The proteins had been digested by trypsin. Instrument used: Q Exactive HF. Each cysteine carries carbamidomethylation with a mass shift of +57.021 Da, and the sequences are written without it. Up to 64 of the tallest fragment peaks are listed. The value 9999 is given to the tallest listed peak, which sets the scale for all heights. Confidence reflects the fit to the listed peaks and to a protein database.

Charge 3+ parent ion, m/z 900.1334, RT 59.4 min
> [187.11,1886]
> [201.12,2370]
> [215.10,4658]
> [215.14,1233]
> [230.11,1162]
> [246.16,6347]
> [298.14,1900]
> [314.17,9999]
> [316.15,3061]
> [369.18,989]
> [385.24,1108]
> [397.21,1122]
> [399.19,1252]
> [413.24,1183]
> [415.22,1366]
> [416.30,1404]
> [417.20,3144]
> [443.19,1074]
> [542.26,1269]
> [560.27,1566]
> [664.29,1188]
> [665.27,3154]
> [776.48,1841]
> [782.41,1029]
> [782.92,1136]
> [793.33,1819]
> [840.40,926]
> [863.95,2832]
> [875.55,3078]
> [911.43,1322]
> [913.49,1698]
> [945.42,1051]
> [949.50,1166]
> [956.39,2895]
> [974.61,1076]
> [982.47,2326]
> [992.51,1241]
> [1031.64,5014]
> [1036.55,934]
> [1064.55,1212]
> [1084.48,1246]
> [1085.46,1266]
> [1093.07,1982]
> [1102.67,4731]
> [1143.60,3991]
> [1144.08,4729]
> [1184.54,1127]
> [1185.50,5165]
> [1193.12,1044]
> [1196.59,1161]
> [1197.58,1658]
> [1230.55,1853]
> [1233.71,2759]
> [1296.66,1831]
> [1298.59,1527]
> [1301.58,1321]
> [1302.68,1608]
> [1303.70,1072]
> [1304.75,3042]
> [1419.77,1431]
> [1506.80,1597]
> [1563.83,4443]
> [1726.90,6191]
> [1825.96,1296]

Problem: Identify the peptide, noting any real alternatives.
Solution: VDVVTGGSSAVYGSDAMAGVVNFVLKR
How sure: 99%

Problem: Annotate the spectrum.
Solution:
a2 187.11
VT internal 201.12
b2 215.10
b3 314.17
a4 385.24
b4 413.24
DVVT internal 415.22
y3 416.30
y6 776.48
y15²⁺ 782.41
y15²⁺ iso1 782.92
y16²⁺ 863.95
y7 875.55
y17²⁺ 913.49
y8 974.61
y19²⁺ 992.51
y9 1031.64
y21²⁺ 1064.55
y22²⁺ 1093.07
y10 1102.67
y23²⁺ 1143.60
y24²⁺ 1193.12
y11 1233.71
y12 1304.75
y13 1419.77
y14 1506.80
y15 1563.83
y16 1726.90
y17 1825.96

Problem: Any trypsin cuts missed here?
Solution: Cleavage was missed after K26, for a total of 1.

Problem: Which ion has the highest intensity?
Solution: The peak at m/z 314.17 comes from b3, that is, the first 3 residues (VDV), charge 1+.